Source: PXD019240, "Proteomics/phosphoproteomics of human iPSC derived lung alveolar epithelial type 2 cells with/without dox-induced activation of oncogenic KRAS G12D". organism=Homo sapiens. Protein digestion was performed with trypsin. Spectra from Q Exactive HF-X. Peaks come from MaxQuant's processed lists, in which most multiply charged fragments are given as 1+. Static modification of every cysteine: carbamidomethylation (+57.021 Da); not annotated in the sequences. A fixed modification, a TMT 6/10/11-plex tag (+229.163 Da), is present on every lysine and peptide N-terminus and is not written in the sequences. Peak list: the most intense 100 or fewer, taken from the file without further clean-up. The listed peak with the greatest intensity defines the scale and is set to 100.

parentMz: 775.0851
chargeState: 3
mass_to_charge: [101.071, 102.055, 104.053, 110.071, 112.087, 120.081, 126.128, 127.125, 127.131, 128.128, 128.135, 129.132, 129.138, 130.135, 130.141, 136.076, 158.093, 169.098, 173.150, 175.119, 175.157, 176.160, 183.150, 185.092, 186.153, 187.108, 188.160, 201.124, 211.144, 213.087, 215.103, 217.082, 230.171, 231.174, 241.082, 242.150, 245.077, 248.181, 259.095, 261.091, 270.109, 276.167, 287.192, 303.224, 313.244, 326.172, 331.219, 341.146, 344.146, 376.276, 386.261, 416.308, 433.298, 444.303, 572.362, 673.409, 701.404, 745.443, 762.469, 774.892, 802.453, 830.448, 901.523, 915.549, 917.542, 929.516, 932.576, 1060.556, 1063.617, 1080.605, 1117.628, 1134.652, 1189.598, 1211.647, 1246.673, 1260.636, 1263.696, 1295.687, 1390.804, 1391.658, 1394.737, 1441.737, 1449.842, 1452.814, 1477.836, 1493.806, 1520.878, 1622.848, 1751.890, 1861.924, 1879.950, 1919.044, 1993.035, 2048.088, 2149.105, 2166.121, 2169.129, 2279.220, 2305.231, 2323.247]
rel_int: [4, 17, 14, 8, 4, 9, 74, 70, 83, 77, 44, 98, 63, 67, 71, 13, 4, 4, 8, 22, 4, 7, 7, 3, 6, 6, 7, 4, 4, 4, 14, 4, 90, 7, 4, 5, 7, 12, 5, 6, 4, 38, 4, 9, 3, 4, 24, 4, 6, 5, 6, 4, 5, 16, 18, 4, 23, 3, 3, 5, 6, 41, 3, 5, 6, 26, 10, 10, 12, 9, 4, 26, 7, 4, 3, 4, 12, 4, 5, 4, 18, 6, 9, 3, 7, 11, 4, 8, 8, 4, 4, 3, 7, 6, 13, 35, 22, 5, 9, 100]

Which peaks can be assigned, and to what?
imm(Q) 101.071; imm(E) 102.055; imm(M) 104.053; imm(R-NH3) 112.087; reporter 126.128; reporter 127.125; reporter 127.131; reporter 128.128; reporter 128.135; reporter 129.132; reporter 129.138; reporter 130.135; reporter 130.141; y1-NH3+ 158.093; y1+ 175.119; tag ion 230.171; tag ion isotope 231.174; internal EE-H2O 241.082; internal LQ 242.150; internal EE 259.095; internal ME 261.091; y2+ 276.167; a1+ 303.224; b1+ 331.219; a2+ 416.308; b2+ 444.303; b3+ 572.362; a4+ 673.409; b4+ 701.404; y4-NH3+ 745.443; y4+ 762.469; a5+ 802.453; b5+ 830.448; a6+ 901.523; y6-NH3+ 915.549; b6+ 929.516; y6+ 932.576; b7+ 1060.556; y7+ 1063.617; y8-NH3+ 1117.628; y8+ 1134.652; b8+ 1189.598; y9-NH3+ 1246.673; b9+ 1260.636; y9+ 1263.696; y10+ 1394.737; y11+ 1493.806; y12+ 1622.848; y13+ 1751.890; y14-H2O+ 1861.924; y14+ 1879.950; b13+ 1919.044; y15+ 1993.035; b14+ 2048.088; precursor+ 2323.247

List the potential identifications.
  TLQEEVMEAMGIKETR | firm

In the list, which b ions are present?
b1, b2, b3, b4, b5, b6, b7, b8, b9, b13 and b14.